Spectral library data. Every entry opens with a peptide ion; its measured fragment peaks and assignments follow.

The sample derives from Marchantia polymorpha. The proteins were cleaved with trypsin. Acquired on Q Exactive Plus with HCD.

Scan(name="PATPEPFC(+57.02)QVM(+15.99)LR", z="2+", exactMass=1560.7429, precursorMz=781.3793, peak_list=[
    (102.055,54,"immonium E"),
    (118.502,45),
    (120.080,74,"immonium F"),
    (136.075,97),
    (141.102,221,"a2"),
    (143.623,46),
    (147.112,70),
    (169.097,916,"b2"),
    (171.113,56,"internal TP-CO"),
    (173.092,80,"internal AT"),
    (175.118,120,"y1"),
    (181.097,90,"internal TP-H2O"),
    (186.123,98),
    (199.107,304,"internal TP"),
    (214.118,66),
    (217.132,56,"internal PF-CO"),
    (224.139,43),
    (226.118,84),
    (227.102,438,"internal PE"),
    (242.150,44,"a3"),
    (245.129,44,"internal PF"),
    (252.133,82,"b3-H2O"),
    (270.144,814,"b3"),
    (310.138,88,"internal TPE-H2O"),
    (323.171,49),
    (328.149,112,"internal TPE"),
    (331.175,215),
    (340.186,58),
    (435.236,48,"y3"),
    (478.227,96,"b5-H2O"),
    (496.240,196,"b5"),
    (501.763,148,"y8-CH4SO 2+"),
    (533.682,58),
    (533.762,974,"y8 2+"),
    (534.253,159),
    (604.287,43),
    (614.807,87,"y10-CH4SO 2+"),
    (637.805,49,"y10-H2O 2+"),
    (646.809,602,"y10 2+"),
    (656.325,85),
    (662.363,50,"y5"),
    (665.331,113,"y11-CH4SO 2+"),
    (688.325,169,"y11-H2O 2+"),
    (697.334,378,"y11 2+"),
    (714.831,58),
    (717.355,61),
    (723.844,43,"y12-H2O 2+"),
    (740.365,77,"b7"),
    (749.370,62),
    (758.390,46,"y6-CH4SO"),
    (759.360,44),
    (772.365,166,"p-H2O 2+"),
    (822.393,146,"y6"),
    (969.457,94,"y7"),
    (1002.517,544,"y8-CH4SO"),
    (1057.558,149),
    (1066.514,999,"y8"),
    (1131.547,62),
    (1195.562,121,"y9"),
    (1228.611,585,"y10-CH4SO"),
    (1292.609,814,"y10"),
    (1329.663,53,"y11-CH4SO"),
    (1393.640,87),
    (1464.658,63)
])
Match confidence: very high

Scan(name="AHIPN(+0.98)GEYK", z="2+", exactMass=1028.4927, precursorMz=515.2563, peak_list=[
    (102.055,58,"immonium E"),
    (110.072,63,"immonium H"),
    (112.087,63),
    (129.102,408,"y1-H2O"),
    (130.086,67,"y1-NH3"),
    (133.043,34),
    (136.076,179,"immonium Y"),
    (147.112,126,"y1"),
    (158.092,91),
    (161.093,36),
    (166.061,75),
    (175.119,286),
    (181.109,112,"a2"),
    (185.164,52),
    (186.123,46),
    (192.076,170),
    (199.107,142),
    (209.103,999,"b2"),
    (209.123,38),
    (213.087,33),
    (213.159,108),
    (215.115,46),
    (223.155,54),
    (226.120,67),
    (227.103,61),
    (232.141,146),
    (244.131,34),
    (251.150,42),
    (270.108,34,"internal PN(+0.98)G"),
    (284.197,51),
    (286.150,219),
    (304.160,282),
    (310.176,128,"y2"),
    (322.187,356,"b3"),
    (342.132,54),
    (347.168,39),
    (399.153,72,"internal PN(+0.98)GE"),
    (399.232,32),
    (427.221,43),
    (441.143,48),
    (460.148,40),
    (469.150,99),
    (469.656,135),
    (473.650,105),
    (482.155,37),
    (482.660,245),
    (496.239,114,"y4"),
    (497.250,36),
    (498.304,74),
    (505.659,63),
    (534.221,62),
    (562.207,39),
    (598.324,44),
    (601.791,35),
    (605.268,68),
    (611.266,36,"y5"),
    (620.781,35),
    (683.352,37),
    (708.318,615,"y6"),
    (720.302,72),
    (723.828,67),
    (821.402,226,"y7"),
    (883.451,46),
    (946.387,288)
])
Match confidence: high